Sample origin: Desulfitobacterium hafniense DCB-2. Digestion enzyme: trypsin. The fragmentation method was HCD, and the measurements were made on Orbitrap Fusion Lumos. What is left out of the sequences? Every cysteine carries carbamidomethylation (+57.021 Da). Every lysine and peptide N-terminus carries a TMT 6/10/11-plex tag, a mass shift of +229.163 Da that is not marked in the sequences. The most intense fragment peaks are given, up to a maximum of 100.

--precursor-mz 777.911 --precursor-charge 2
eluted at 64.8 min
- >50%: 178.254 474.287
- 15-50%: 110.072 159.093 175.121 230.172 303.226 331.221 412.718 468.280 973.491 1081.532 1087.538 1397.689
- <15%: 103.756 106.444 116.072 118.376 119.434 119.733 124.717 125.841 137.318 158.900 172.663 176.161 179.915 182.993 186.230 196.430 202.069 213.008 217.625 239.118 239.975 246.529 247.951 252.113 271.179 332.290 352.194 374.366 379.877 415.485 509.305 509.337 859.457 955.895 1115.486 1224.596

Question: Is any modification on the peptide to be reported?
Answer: None.

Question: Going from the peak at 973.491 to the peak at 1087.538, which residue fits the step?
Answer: Gap of 114.047 observed, consistent with residue mass 114.043 for asparagine (N).

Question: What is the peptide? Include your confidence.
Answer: THNNGAAADWLR
Confidence: very strong, 99%
Other possibilities: none in contention

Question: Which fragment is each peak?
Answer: 110.072 imm H; 159.093 imm W; 175.121 y1; 230.172 tag ion; 252.113 internal HN; 271.179 y2-NH3; 303.226 a1; 331.221 b1; 412.718 b6++; 468.280 b2; 474.287 y3; 859.457 y8; 973.491 y9; 1081.532 b9; 1087.538 y10; 1224.596 y11